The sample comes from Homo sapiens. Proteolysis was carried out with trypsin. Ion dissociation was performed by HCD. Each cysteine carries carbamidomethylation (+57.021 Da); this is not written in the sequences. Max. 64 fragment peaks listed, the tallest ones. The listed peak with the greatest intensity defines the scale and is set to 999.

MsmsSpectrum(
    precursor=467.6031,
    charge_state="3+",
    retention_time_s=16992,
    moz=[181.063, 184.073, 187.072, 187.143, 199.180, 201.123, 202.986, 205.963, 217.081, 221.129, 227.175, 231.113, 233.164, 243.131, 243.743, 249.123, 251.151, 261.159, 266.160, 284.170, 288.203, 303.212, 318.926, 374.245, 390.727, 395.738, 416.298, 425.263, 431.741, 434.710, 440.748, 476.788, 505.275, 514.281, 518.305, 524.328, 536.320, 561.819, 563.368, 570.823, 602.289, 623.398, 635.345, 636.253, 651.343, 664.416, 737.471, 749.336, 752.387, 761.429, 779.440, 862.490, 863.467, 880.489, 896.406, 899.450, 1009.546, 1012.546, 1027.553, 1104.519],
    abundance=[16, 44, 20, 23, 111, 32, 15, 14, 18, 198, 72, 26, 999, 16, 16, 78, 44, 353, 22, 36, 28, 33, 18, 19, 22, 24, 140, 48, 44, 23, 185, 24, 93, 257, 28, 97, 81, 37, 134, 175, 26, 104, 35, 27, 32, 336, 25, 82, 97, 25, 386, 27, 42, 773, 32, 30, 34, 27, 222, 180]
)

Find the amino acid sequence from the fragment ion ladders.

The neutral mass of the precursor (m/z 467.6031, 3+) is 1399.787 Da.

y ions, from the C-terminus, starting at water plus a proton (19.018):
y2 303.212: +284.194 = maybe K + R; order not shown
y3 416.298: +113.086 = L/I
y4 563.368: +147.070 = F
y5 664.416: +101.048 = T
y6 779.440: +115.024 = D
y7 880.489: +101.049 = T
y8 1027.553: +147.064 = F
Beyond the last y ion, up to the whole peptide (MH+): 373.24 = an unresolved gap

b series | from N-terminus | start H+ (1.007):
b2 261.159: +260.152 = maybe F + L/I; order not shown
b3 374.245: +113.086 = L/I

These singly charged ions give only part of the sequence: [gap 260.152]LFTDTFL[gap 284.194]. Mass does not tell L from I, so L stands for either.

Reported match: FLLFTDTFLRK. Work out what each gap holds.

- FL: calculated 260.152, observed 260.152
- RK: calculated 284.196, observed 284.194
Peptide mass: 1399.786 Da (calculated).

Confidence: very strong
Assigned peaks: 233.164 -> a(2); 880.489 -> y(7); 779.440 -> y(6); 261.159 -> b(2); 664.416 -> y(5); 514.281 -> y(8)^2; 1027.553 -> y(8); 221.129 -> int. FT-CO; 440.748 -> y(7)^2; 570.823 -> y(9)^2; 416.298 -> y(3); 563.368 -> y(4); 199.180 -> int. LL-CO; 505.275 -> y(8)-H2O^2; 249.123 -> int. FT; 227.175 -> int. LL; 431.741 -> y(7)-H2O^2; 863.467 -> y(7)-NH3; 561.819 -> y(9)-H2O^2; 1009.546 -> y(8)-H2O; 303.212 -> y(2); 518.305 -> int. TFLR; 862.490 -> y(7)-H2O; 231.113 -> int. FT-H2O; 761.429 -> y(6)-H2O; 374.245 -> b(3); 217.081 -> int. TD